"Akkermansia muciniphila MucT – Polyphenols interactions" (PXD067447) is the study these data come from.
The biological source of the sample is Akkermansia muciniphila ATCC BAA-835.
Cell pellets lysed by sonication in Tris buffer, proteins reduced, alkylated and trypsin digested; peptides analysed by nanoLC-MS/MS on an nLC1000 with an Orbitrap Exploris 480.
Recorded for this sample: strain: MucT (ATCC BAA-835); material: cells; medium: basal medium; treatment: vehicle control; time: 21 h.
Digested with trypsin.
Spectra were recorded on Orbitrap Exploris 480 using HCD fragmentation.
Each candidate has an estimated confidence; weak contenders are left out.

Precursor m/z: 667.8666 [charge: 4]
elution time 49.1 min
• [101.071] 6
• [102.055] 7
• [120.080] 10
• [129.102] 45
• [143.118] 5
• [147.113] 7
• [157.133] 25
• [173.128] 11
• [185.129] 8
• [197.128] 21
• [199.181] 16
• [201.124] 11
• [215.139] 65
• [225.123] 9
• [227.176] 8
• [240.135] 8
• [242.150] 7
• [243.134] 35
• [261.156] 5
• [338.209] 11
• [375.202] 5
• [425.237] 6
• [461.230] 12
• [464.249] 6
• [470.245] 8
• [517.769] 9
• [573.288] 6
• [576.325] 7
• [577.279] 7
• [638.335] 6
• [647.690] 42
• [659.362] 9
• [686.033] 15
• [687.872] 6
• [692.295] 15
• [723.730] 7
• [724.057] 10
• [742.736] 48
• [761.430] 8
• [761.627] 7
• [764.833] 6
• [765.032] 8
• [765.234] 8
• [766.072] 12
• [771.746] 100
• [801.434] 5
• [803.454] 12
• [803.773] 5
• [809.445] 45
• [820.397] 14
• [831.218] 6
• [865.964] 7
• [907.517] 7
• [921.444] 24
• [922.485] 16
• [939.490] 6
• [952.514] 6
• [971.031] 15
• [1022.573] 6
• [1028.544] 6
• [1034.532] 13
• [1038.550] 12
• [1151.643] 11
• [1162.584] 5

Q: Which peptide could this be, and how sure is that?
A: ELLSGLDPERALVLQLTKDMANGGK
Estimated probability: 99%

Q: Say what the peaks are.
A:
ion	m/z
Imm-Q	101.071
a1	102.055
y1-H2O	129.102
y1	147.113
int. AL-CO	157.133
int. LS-CO	173.128
int. AL	185.129
int. LL-CO	199.181
int. LS	201.124
a2	215.139
b2-H2O	225.123
int. LL	227.176
int. LQ	242.150
b2	243.134
y3	261.156
b3-H2O	338.209
y4	375.202
b4-H2O	425.237
y9²⁺	461.230
y10²⁺	517.769
y11-NH3²⁺	573.288
y6	577.279
y12²⁺	638.335
y18³⁺	647.690
y19³⁺	686.033
y13²⁺	687.872
y7	692.295
y20³⁺	723.730
y21³⁺	742.736
y22³⁺	771.746
y23³⁺	809.445
y8	820.397
y9	921.444
y18²⁺	971.031
y19²⁺	1028.544
y10	1034.532
y11	1162.584